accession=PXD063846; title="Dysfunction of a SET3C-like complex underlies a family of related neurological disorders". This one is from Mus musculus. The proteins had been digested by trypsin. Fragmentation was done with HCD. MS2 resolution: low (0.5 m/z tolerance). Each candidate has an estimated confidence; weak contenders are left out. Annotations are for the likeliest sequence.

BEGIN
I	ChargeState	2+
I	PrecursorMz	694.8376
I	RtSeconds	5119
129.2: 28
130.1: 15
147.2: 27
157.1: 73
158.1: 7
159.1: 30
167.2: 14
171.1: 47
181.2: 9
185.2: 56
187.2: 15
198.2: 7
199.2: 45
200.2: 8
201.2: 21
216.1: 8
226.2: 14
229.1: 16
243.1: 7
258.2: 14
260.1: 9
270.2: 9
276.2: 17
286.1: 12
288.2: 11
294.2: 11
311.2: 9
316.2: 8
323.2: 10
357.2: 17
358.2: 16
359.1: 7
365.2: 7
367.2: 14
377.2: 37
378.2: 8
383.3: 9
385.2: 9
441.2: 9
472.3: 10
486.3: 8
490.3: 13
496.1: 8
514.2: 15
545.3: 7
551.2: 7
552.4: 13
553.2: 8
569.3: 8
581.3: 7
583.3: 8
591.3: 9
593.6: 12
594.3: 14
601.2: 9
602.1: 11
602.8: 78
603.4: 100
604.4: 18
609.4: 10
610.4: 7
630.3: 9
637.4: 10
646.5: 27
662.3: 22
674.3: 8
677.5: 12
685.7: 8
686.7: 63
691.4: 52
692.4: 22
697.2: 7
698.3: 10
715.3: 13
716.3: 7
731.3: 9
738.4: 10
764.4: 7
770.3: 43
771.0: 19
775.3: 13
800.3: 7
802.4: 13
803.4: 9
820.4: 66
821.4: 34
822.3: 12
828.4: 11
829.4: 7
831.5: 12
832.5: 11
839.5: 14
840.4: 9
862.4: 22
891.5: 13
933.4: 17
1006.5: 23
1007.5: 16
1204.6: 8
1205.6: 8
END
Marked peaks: 147.2: y1, 157.1: a2, 159.1: imm W, 167.2: b2-H2O, 185.2: b2, 258.2: y2-H2O, 276.2: y2, 365.2: b4-H2O, 377.2: y3, 378.2: y3 isotope, 383.3: b4, 472.3: y4-H2O, 490.3: y4, 545.3: y9-H2O++, 551.2: b5-H2O, 569.3: b5, 602.8: y10++, 604.4: y5, 646.5: y11++, 686.7: precursor-NH3++, 691.4: y6, 692.4: y6 isotope, 698.3: b6, 820.4: y7, 821.4: y7 isotope, 1006.5: y8, 1007.5: y8 isotope, 1204.6: y10, 1205.6: y10 isotope
Ranking:
* PSPTWESNITEK (0.99)
PTMs: none
Molecular formula: C61H93N15O22
Mass error: -0.9 ppm
Matched intensity: 44%
Neutral mass: 1387.661 Da
Residues whose order the peaks leave open: P3-T4